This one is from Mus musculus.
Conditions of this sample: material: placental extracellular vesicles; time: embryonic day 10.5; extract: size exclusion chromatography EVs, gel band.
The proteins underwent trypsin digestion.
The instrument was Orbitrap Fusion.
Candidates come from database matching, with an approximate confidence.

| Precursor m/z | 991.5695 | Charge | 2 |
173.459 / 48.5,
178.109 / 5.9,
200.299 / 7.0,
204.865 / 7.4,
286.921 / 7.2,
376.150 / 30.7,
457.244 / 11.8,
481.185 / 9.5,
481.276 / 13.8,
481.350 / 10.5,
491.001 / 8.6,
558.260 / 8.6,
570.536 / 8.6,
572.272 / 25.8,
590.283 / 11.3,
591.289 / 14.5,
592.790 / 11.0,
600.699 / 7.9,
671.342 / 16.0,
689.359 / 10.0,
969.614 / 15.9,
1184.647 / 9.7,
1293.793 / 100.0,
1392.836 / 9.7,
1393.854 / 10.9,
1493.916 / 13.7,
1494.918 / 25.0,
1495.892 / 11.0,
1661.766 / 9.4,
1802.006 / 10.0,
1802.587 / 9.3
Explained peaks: {"y9": 969.614, "y12": 1293.793, "y13": 1392.836, "y14": 1493.916, "b3": 376.150, "b5": 590.283, "b6": 689.359, "b5-H2O": 572.272, "b6-H2O": 671.342, "y13 13C": 1393.854}
Best candidate: DPYITVPNLPGILTSLIR (probable)
PTMs: none | Chemical formula: C92H152N22O26 | Precursor error: -0.2 ppm | Matched intensity: 49% | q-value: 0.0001 | Protein: Sugar transporter SWEET1 (Slc50a1, Q9CXK4) | Organism: Mus musculus | Precursor neutral mass: 1981.124 Da | Order not fixed by the main ion series: D1-Y3, P7-L9, P10-R18